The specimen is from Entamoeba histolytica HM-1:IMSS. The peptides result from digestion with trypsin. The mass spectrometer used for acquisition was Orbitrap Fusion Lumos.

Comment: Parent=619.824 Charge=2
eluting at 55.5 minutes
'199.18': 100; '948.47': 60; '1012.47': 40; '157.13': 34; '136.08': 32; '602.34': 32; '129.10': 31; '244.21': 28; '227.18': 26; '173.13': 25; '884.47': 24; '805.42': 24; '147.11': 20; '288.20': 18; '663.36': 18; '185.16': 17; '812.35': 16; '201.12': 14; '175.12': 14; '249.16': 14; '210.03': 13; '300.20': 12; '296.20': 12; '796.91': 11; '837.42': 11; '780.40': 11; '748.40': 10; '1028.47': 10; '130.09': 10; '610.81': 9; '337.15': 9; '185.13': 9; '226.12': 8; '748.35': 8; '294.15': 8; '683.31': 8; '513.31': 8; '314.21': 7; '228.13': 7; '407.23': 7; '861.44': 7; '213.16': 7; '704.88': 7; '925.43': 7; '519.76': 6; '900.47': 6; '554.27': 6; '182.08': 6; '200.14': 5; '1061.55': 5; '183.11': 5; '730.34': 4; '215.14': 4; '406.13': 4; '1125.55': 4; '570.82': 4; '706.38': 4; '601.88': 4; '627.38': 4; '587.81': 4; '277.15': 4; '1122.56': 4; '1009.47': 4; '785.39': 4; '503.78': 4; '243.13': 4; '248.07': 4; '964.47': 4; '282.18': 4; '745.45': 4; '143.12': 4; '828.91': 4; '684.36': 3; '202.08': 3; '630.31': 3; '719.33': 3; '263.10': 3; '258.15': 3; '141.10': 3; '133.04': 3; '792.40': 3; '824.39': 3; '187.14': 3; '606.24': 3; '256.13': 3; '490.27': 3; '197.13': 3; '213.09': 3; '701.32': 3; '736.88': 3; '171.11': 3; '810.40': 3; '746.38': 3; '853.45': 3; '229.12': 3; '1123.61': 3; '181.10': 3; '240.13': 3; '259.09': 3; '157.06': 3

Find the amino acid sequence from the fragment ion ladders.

Precursor m/z 619.824, charge 2+, neutral mass 1237.633 Da.

y ions in order from the C-terminus, measured from water plus a proton (19.018):
y1 147.11: +128.09 = K
y2 294.15: +147.04 = M(+15.99)
y3 407.23: +113.08 = L/I
y4 554.27: +147.04 = M(+15.99)
y5 683.31: +129.04 = E
y6 812.35: +129.04 = E
y7 925.43: +113.08 = L/I
y8 1012.47: +87.04 = S
y9 1125.55: +113.08 = L/I
MH+ minus the last y ion: 113.09 = L/I

b ladder, read from the N-terminal end, beginning with a proton (1.007):
b2 227.18: +226.17 = possibly L/I + L/I
b3 314.21: +87.03 = S

The matched peptide is IISIEEM[Oxidation]IM[Oxidation]K, calculated mass 1237.630 Da. Note that the steps do not separate L from I.

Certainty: secure
Peaks accounted for: a2 (199.18), y8-CH4SO (948.47), y8 (1012.47), y1-H2O (129.10), b2 (227.18), y1 (147.11), y6 (812.35), b3-H2O (296.20), y1-NH3 (130.09), parent-H2O(2+) (610.81), y6-CH4SO (748.35), y2 (294.15), y5 (683.31), b3 (314.21), y3 (407.23), y7-CH4SO (861.44), y7 (925.43), y4 (554.27), y9-CH4SO (1061.55), EEM[Oxidation] internal (406.13), y9 (1125.55), y4-CH4SO (490.27)